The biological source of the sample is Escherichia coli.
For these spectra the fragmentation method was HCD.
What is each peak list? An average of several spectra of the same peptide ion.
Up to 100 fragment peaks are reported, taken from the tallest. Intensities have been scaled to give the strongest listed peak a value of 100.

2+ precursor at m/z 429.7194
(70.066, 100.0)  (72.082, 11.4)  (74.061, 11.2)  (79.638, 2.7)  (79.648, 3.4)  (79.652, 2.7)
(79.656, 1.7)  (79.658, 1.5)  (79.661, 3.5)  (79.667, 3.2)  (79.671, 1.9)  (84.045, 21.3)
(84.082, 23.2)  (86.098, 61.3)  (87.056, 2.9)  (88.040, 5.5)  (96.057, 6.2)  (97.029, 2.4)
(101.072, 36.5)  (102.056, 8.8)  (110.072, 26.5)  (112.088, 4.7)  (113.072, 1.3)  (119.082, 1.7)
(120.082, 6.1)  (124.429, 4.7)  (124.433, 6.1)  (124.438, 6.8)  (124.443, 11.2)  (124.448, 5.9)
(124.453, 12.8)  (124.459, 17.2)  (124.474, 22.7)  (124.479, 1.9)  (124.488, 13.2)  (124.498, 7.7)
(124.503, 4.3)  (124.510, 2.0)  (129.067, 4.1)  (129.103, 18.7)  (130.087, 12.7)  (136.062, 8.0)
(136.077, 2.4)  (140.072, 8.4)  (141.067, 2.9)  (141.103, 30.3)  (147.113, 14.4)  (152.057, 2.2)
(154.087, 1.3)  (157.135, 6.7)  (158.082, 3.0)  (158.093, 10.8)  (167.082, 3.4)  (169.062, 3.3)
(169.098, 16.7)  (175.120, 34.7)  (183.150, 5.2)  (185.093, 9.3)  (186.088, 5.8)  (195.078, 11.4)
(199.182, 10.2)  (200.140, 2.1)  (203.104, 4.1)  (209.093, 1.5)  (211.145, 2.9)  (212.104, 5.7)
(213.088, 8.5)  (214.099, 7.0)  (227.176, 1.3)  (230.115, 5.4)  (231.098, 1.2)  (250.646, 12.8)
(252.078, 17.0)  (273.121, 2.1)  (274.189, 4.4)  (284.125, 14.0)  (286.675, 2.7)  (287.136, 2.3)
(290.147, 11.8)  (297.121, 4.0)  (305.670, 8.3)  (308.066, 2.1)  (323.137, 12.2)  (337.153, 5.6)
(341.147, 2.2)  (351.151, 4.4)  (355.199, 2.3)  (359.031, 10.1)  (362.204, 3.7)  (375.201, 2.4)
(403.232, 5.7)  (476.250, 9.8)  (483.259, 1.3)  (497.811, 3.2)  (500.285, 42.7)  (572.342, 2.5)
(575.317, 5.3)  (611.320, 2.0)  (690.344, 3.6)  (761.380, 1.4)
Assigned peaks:
y(1)+ +R: 175.120
y(3)+ +AE: 375.201
y(4)+ +T: 476.250
y(5)+ +V: 575.317
y(6)+ +D: 690.344
y(7)+ +A: 761.380
b(2)+ +PA: 169.098
b(3)+ +D: 284.125
y(1)-NH3+: 158.093
y(2)-NH3+: 287.136
y(4)-NH3++: 230.115
a(2)+: 141.103
P immonium: 70.066
V immonium: 72.082
T immonium: 74.061
E-H2O immonium: 84.045
D immonium: 88.040
E immonium: 102.056
R-NH3 immonium: 112.088
ID: PADVTAER
Reliability: good
Modifications: none; Molecular formula: C35H59N11O14; Protein match: Protein TrbI (trbI, P18006); Location: 7-14; Protein's organism: Escherichia coli